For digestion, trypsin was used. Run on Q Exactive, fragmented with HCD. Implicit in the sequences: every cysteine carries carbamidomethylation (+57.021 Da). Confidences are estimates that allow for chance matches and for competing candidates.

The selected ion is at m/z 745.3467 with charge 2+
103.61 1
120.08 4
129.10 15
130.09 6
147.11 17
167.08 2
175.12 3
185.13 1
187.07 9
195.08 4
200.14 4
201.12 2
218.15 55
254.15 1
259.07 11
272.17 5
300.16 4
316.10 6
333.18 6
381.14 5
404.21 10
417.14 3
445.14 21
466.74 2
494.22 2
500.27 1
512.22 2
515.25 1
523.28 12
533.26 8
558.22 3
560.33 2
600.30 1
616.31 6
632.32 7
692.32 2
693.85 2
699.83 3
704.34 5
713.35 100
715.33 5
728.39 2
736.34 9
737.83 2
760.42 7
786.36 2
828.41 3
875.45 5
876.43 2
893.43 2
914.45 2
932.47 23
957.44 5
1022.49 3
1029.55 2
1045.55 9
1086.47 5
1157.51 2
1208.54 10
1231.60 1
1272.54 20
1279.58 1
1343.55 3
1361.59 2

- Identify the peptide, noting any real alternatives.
  (pyro)-QM(ox)GELGDKVEADAK - near certain, 99%

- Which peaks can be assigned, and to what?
  129.10 is y1-H2O | 130.09 is y1-NH3 | 147.11 is y1 | 187.07 is internal GE | 195.08 is b2-CH4SO | 200.14 is y2-H2O | 201.12 is y2-NH3 | 218.15 is y2 | 259.07 is b2 | 300.16 is internal GEL | 316.10 is b3 | 333.18 is y3 | 381.14 is b4-CH4SO | 404.21 is y4 | 445.14 is b4 | 466.74 is y9^2+ | 494.22 is b5-CH4SO | 515.25 is y5-H2O | 523.28 is y10^2+ | 533.26 is y5 | 558.22 is b5 | 616.31 is y12^2+ | 632.32 is y6 | 713.35 is precursor-CH4SO^2+ | 736.34 is precursor-H2O^2+ | 760.42 is y7 | 875.45 is y8 | 893.43 is b9-CH4SO | 914.45 is y9-H2O | 932.47 is y9 | 957.44 is b9 | 1045.55 is y10 | 1086.47 is b10 | 1157.51 is b11 | 1208.54 is b12-CH4SO | 1272.54 is b12 | 1279.58 is b13-CH4SO

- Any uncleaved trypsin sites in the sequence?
  1; cleavage was missed after K8.

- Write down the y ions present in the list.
  y1, y2, y3, y4, y5, y6, y7, y8, y9, y10 and y12.